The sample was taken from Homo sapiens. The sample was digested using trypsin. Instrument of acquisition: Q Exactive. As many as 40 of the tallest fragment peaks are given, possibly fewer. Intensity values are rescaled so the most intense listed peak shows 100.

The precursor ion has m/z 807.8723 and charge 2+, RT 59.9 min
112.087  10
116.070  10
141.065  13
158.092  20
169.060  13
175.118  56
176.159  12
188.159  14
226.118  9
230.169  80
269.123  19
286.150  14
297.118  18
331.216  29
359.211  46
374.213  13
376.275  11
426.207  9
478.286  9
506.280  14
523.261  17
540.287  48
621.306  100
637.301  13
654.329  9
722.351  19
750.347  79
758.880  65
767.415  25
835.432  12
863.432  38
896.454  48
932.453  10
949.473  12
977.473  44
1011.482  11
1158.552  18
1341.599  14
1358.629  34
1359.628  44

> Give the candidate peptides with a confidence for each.
[TMT6plex]-EFDELNPS[Phospho]AQR
Assignment confidence: 99%
Other possibilities: none

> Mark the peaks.
| m/z | ion |
|---|---|
| 112.087 | Imm-R-NH3 |
| 158.092 | y1-NH3 |
| 175.118 | y1 |
| 230.169 | whole tag |
| 286.150 | y2-NH3 |
| 331.216 | a1 |
| 359.211 | b1 |
| 374.213 | y3 |
| 478.286 | a2 |
| 506.280 | b2 |
| 540.287 | y5-H3PO4 |
| 621.306 | b3 |
| 654.329 | y6-H3PO4 |
| 722.351 | a4 |
| 750.347 | b4 |
| 758.880 | parent-H3PO4++ |
| 767.415 | y7-H3PO4 |
| 835.432 | a5 |
| 863.432 | b5 |
| 896.454 | y8-H3PO4 |
| 949.473 | a6 |
| 977.473 | b6 |
| 1011.482 | y9-H3PO4 |
| 1158.552 | y10-H3PO4 |

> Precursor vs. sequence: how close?
Error +0.7 ppm vs. calculated m/z 807.8718.

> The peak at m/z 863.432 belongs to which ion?
For m/z 863.432, the assignment is b5: the first 5 residues (EFDEL), charge 1+.

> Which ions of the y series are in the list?
y1 and y3.

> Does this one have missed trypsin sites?
Count: 0.